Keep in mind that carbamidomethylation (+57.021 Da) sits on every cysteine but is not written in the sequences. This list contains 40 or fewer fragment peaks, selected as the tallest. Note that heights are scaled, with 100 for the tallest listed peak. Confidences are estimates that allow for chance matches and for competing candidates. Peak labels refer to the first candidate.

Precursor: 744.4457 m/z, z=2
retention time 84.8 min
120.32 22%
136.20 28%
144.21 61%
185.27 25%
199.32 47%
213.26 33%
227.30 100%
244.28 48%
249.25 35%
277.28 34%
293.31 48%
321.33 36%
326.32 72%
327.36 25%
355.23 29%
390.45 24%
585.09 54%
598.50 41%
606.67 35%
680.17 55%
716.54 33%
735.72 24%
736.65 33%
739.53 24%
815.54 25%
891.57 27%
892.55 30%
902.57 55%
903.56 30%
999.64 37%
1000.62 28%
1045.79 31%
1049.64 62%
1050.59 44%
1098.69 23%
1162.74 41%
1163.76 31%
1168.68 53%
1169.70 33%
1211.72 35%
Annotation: {"y2 +PK": 244.28, "y7": 716.54, "y8 +V": 815.54, "y9 +S": 902.57, "y10 +F": 1049.64, "y11 +L": 1162.74, "b2 +LL": 227.30, "b3 +V": 326.32, "a2": 199.32, "precursor-H2O 2+": 735.72, "imm F": 120.32, "y9 13C": 903.56, "y10 13C": 1050.59, "y11 13C": 1163.76}
Top candidate: LLVLFSVTNSGLPK
Estimated confidence: 0.99
Molecular formula: C70H118N16O19 | Precursor error: +0.6 ppm | Matched intensity: 41% | Backbone bonds with an ion: 7 of 13 | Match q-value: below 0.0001 | Precursor neutral mass: 1486.877 Da | Stretches of unproven order: T8-L12, P13-K14

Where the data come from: Organism of origin: Arabidopsis thaliana. Experimental condition: material: seedlings; time: 10 days old. The enzyme used for digestion was trypsin. For these measurements the instrument was Orbitrap Fusion. Fragment m/z values are accurate only to about 0.5.